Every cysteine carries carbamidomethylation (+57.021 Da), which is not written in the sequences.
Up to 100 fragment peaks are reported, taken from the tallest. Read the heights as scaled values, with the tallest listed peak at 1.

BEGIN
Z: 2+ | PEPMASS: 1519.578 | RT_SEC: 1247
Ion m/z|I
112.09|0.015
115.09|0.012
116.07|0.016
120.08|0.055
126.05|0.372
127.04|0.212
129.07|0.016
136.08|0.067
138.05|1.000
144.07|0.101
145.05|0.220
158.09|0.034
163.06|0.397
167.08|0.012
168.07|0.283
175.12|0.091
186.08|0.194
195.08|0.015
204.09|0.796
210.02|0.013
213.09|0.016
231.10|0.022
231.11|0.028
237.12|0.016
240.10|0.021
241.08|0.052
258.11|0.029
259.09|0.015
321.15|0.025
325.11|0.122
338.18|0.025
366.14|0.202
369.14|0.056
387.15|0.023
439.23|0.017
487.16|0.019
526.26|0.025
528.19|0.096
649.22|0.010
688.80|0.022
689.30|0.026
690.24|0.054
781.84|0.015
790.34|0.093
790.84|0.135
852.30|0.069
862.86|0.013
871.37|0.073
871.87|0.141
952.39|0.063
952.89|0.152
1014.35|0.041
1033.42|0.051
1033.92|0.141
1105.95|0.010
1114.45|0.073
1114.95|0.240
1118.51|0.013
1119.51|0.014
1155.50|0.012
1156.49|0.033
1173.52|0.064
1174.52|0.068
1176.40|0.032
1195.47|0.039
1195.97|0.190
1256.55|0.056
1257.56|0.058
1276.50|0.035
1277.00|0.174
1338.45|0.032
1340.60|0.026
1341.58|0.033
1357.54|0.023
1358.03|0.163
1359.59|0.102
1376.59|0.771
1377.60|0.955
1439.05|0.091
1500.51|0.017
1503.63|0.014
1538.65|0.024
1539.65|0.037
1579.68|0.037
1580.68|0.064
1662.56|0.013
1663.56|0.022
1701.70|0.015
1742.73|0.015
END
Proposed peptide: EEQFN(HexNAc2Hex9)STYR, 90%
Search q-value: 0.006; Source protein: Immunoglobulin heavy constant gamma 4 (IGHG4, P01861); Location: 173-181; Species: Homo sapiens; Neutral mass: 3037.141 Da; Residues the ladder does not order: F4-N5
Annotated peaks: 112.09 imm R-NH3; 120.08 imm F; 136.08 imm Y; 138.05 HexNAc fragment; 144.07 HexNAc fragment; 158.09 y1-NH3; 168.07 HexNAc-2H2O; 175.12 y1; 186.08 HexNAc-H2O; 204.09 HexNAc; 231.10 a2; 240.10 int EQ-H2O; 241.08 b2-H2O; 258.11 int EQ; 259.09 b2; 321.15 y2-NH3; 338.18 y2; 366.14 HexHexNAc; 369.14 b3-H2O; 387.15 b3; 439.23 y3; 526.26 y4; 528.19 Hex2HexNAc; 688.80 Y1 2+; 689.30 Y1 2+ M+1; 790.34 Y2 2+; 790.84 Y2 2+ M+1; 871.37 Y3 2+; 871.87 Y3 2+ M+1; 952.39 Y4 2+; 1033.42 Y5 2+; 1173.52 Y0; 1174.52 Y0 M+1; 1376.59 Y1; 1377.60 Y1 M+1; 1579.68 Y2; 1580.68 Y2 M+1

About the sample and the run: The specimen is from Homo sapiens. The study characterises N-glycans occupying variable domain glycosylation sites of B cell receptors from patient-derived follicular lymphoma tumours, with chronic lymphocytic leukemia B cell clones as comparators. Immunoglobulins (IgG and IgM BCRs) were separated on gels and bands were digested and analysed by glycopeptide LC-MS; molecular dynamics relates glycan processing to site accessibility. Gel bands reduced (DTT), alkylated (iodoacetamide), in-gel trypsin digestion, optionally followed by endo Glu-C; C18 nanoHPLC (50 cm) coupled to Orbitrap Exploris 480, DDA Top20 HCD with HexNAc oxonium (204.087) triggered stepped-energy MS2. Recorded for this sample: material: B cell receptor immunoglobulin (gel band); isotype: IgG. Protein cleavage by trypsin. Instrument for these spectra: Orbitrap Exploris 480.